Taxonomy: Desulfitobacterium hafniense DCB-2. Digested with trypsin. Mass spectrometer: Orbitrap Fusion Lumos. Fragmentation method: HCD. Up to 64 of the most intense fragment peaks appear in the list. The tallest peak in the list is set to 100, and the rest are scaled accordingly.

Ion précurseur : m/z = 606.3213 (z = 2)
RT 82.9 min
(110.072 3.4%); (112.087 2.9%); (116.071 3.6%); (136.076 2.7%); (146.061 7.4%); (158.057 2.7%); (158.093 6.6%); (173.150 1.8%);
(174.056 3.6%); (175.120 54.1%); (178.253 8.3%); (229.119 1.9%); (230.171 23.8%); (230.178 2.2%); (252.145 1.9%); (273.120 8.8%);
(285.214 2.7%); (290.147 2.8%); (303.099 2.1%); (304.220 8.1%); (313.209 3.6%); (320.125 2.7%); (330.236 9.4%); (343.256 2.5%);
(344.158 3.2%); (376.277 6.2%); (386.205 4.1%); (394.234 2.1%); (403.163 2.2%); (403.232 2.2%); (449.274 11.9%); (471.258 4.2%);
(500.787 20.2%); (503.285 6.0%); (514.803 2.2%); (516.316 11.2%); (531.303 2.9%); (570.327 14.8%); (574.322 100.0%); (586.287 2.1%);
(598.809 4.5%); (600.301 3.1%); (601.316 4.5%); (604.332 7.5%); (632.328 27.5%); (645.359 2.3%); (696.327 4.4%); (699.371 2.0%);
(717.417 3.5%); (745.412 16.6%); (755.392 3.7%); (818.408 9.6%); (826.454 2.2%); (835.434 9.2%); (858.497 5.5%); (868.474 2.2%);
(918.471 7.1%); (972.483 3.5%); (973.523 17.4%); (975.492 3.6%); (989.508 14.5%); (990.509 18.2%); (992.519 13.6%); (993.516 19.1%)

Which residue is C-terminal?
It is arginine (R).

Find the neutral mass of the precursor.
1210.628 Da. Working: subtract the proton mass 1.00728 from the m/z, then multiply by 2.

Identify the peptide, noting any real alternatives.
(+229.16)-M(+15.99)W(+3.99)EILDR
Estimated confidence: 90%
Next best: nothing close

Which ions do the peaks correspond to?
112.087 = R-NH3 immonium, 158.093 = y1-NH3, 175.120 = y1, 230.171 = whole tag, 273.120 = y2-NH3, 290.147 = y2, 386.205 = y3-NH3, 403.232 = y3, 503.285 = b2-CH4SO, 516.316 = y4, 574.322 = p-CH4SO(2+), 632.328 = b3-CH4SO, 645.359 = y5, 696.327 = b3, 745.412 = b4-CH4SO, 818.408 = y6-NH3, 835.434 = y6, 858.497 = b5-CH4SO, 973.523 = b6-CH4SO

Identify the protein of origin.
NADH dehydrogenase (Quinone) (Dhaf_1397, B8FNS8), residues 468 to 474.

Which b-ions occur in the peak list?
b3.